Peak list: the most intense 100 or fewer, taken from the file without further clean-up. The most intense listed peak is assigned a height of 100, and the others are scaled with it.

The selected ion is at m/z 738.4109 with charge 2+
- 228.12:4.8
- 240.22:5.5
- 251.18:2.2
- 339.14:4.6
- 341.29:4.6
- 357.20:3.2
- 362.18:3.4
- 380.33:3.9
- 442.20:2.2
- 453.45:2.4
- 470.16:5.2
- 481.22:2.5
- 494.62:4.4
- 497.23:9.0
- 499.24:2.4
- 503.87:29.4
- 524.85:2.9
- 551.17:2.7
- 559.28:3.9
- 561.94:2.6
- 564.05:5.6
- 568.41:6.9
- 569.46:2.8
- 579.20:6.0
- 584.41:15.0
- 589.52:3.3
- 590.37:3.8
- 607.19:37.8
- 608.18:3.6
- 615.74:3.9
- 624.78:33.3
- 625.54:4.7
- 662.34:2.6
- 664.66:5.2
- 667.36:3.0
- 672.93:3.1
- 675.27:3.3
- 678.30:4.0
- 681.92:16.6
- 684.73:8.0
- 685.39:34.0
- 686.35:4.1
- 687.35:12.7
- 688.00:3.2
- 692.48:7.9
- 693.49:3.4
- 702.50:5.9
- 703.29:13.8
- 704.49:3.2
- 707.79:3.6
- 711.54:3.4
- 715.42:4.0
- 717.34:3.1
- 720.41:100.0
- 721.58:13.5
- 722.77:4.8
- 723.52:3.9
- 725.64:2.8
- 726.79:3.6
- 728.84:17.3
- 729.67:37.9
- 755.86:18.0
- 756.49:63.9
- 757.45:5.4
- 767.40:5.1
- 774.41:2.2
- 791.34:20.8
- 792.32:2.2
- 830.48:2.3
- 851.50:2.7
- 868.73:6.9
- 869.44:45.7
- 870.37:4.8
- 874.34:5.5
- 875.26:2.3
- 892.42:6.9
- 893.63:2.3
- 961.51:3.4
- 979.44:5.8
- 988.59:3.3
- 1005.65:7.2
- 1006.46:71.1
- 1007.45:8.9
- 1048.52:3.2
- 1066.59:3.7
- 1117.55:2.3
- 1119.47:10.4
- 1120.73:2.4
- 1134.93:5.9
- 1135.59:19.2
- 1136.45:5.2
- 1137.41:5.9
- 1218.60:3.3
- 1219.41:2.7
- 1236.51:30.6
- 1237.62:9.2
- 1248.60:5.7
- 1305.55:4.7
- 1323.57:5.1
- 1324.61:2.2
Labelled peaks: b6 (720.41); y10 (1006.46); y8 (756.49); y9 (869.44); parent-H2O^2 (729.67); b5 (607.19); y7 (685.39); y12^2 (624.78); b12 (1236.51); y10^2 (503.87); b7 (791.34); y11 (1135.59); y13^2 (681.92); y6 (584.41); b6-NH3 (703.29); b6 isotope (721.58); b11-H2O (1119.47); b12 isotope (1237.62); y5 (497.23); y10 isotope (1007.45); b8 (892.42); a5 (579.20); b11 (1137.41); b9 (979.44); y12 (1248.60); b8-H2O (874.34); y2 (240.22); y8 isotope (757.45); b4 (470.16); y11 isotope (1136.45); b13 (1323.57); b2 (228.12); y9 isotope (870.37); b13-H2O (1305.55); y3 (339.14); b3 (341.29); y7 isotope (686.35); b5-NH3 (590.37); b10 (1066.59); b5 isotope (608.18); b9-H2O (961.51); b12-H2O (1218.60); y10-H2O (988.59); b6-NH3 isotope (704.49); b10-H2O (1048.52); y7-H2O (667.36); y9-H2O (851.50); b12-H2O isotope (1219.41); y11-H2O (1117.55); b13 isotope (1324.61); a4 (442.20); b7 isotope (792.32); b7-NH3 (774.41)
Proposed sequence: LNLEHIATSSAVSK[Label:13C(6)] (very high, 99%)
Precursor error: -1.0 ppm; Intensity explained: 77%; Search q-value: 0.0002; Stretches of unproven order: none

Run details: Species sampled: Mus musculus. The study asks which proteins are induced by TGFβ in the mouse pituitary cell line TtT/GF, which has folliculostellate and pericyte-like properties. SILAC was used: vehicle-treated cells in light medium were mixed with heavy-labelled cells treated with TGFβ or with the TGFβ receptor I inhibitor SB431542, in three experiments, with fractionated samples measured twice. The sample: strain: TtT/GF; material: cultured cells; silac mix: vehicle (light) and SB431542 TGFβ receptor I inhibitor (heavy); fraction: fraction 15. Cleaved with trypsin. Spectra from LTQ Orbitrap. Low-resolution MS/MS; allow 0.5 m/z on fragment masses.